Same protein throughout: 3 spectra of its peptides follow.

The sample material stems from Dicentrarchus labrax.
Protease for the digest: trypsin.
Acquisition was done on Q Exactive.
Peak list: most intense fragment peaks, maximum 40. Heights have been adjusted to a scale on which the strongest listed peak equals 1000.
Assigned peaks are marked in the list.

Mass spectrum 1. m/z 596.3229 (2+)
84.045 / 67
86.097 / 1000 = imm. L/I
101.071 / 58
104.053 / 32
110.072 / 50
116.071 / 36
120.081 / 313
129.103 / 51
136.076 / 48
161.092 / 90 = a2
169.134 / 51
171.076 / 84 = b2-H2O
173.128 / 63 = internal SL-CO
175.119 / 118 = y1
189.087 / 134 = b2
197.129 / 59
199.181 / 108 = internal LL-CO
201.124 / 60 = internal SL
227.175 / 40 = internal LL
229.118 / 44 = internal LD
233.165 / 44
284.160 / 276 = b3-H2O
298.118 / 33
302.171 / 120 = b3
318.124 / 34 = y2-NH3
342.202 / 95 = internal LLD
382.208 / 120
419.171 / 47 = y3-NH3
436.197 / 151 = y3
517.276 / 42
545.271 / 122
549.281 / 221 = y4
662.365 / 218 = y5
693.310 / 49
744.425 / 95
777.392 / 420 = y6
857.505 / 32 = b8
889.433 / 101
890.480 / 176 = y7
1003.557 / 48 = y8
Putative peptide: TSLLDIITC[Carbamidomethyl]R
Certainty: 0.99

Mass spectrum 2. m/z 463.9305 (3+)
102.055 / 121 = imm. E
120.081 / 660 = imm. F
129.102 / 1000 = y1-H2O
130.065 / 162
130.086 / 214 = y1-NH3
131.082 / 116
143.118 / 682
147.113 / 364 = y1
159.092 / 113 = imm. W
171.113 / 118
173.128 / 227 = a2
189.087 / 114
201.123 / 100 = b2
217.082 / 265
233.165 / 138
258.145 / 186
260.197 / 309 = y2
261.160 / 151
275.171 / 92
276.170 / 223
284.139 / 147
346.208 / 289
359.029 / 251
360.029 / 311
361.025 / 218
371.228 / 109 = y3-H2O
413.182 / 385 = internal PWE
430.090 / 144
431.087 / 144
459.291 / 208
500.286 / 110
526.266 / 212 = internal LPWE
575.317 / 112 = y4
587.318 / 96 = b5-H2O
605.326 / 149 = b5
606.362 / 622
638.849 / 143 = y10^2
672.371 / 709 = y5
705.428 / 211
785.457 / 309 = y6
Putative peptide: LSEFKLPWEIK
Certainty: 0.99

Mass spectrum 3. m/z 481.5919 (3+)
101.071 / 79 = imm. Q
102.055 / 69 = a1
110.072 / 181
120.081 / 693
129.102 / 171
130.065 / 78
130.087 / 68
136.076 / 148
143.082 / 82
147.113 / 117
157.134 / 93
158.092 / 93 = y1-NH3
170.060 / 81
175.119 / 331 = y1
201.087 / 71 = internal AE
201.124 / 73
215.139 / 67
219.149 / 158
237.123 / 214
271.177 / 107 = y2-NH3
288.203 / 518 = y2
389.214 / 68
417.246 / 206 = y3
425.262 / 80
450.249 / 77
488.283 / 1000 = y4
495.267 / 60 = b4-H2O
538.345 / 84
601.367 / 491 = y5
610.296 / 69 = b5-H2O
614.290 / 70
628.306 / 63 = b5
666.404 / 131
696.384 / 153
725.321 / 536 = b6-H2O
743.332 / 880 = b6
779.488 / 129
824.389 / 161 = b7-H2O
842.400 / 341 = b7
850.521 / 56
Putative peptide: EQRVDDVIAELR
Certainty: 0.99

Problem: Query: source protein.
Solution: ATP-binding cassette sub-family G member 8 (abcg8, A0A8C4IBD8).

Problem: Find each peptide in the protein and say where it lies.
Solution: LSEFKLPWEIK (68-78), TSLLDIITCR (109-118), EQRVDDVIAELR (182-193).

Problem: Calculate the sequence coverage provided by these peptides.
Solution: Of the 675 residues in the protein, the peptides cover 33, or 5%.